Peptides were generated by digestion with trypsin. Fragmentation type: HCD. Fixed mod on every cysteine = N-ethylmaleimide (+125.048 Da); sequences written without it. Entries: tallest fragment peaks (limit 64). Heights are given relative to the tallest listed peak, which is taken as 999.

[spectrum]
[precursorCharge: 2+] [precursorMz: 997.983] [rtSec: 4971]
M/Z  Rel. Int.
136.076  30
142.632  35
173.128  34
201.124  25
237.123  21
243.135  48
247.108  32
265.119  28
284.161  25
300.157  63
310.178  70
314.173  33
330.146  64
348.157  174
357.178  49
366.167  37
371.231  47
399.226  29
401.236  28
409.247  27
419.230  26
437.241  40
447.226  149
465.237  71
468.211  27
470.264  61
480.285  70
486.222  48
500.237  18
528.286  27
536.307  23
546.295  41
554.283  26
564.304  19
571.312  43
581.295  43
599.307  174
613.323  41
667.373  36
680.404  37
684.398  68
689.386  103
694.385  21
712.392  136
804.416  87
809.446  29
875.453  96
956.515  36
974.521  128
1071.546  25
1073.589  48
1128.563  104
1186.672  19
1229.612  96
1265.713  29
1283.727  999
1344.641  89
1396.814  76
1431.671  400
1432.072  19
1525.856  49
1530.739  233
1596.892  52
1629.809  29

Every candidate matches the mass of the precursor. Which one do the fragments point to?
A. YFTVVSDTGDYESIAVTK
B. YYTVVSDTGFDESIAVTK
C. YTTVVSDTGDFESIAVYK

C - YTTVVSDTGDFESIAVYK. Per candidate, the matched b and y ions number 0 for A, 0 for B and 17 for C.

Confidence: confident, 99%
Peak labels: {"1431.671": "y13", "1530.739": "y14", "348.157": "b3-H2O", "447.226": "b4-H2O", "1128.563": "y10", "1229.612": "y11", "1344.641": "y12", "465.237": "b4", "310.178": "y2", "480.285": "y4", "371.231": "int(SIAV)", "546.295": "b5-H2O", "437.241": "a4", "366.167": "b3", "680.404": "y6", "956.515": "y8", "247.108": "b2-H2O", "136.076": "Imm-Y", "809.446": "y7", "1629.809": "y15", "265.119": "b2", "409.247": "y3", "1071.546": "y9", "536.307": "a5", "237.123": "a2", "564.304": "b5"}